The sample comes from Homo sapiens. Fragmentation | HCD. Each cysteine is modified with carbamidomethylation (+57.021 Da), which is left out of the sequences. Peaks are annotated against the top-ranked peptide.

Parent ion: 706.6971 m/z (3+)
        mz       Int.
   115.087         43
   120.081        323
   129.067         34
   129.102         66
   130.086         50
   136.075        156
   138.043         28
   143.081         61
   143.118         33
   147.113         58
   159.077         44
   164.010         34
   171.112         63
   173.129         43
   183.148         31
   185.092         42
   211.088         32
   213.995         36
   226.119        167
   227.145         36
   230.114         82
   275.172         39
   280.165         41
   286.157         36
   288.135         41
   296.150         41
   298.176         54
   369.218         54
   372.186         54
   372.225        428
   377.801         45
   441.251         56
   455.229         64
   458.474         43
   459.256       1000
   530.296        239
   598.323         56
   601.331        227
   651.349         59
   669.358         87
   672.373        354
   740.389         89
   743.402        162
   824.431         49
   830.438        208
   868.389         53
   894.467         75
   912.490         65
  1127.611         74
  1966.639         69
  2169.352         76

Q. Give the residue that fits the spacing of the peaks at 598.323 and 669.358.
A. Measured gap 71.035 versus residue mass 71.037: a match to alanine (A).

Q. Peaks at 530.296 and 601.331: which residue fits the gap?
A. A residue mass of 71.037, that of alanine (A), matches the observed gap of 71.035.

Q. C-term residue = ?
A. Lysine, i.e. K.

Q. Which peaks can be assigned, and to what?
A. 147.113 -> y1; 275.172 -> y2; 372.225 -> y3; 459.256 -> y4; 530.296 -> y5; 601.331 -> y6; 672.373 -> y7; 743.402 -> y8; 830.438 -> y9; 143.081 -> b2; 230.114 -> b3; 598.323 -> b7; 669.358 -> b8; 740.389 -> b9; 129.102 -> y1-H2O; 130.086 -> y1-NH3; 441.251 -> y4-H2O; 651.349 -> b8-H2O; 894.467 -> b11-H2O; 115.087 -> a2; 159.077 -> AS internal; 185.092 -> SP internal; 226.119 -> PQ internal; 280.165 -> SPL-H2O internal; 298.176 -> SPL internal; 120.081 -> imm(F)

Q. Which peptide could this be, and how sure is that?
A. AASPLSAAAATAASFSAAAASPQK
Assignment confidence: very strong, 99%

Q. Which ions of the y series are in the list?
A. y1, y2, y3, y4, y5, y6, y7, y8 and y9.

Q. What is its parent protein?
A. Akirin-2 (AKIRIN2, Q53H80), residues 37 to 60.

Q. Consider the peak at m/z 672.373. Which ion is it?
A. Peak at m/z 672.373, assigned y7: the last 7 residues (AAASPQK), charge 1+.

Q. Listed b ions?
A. b2, b3, b7, b8 and b9.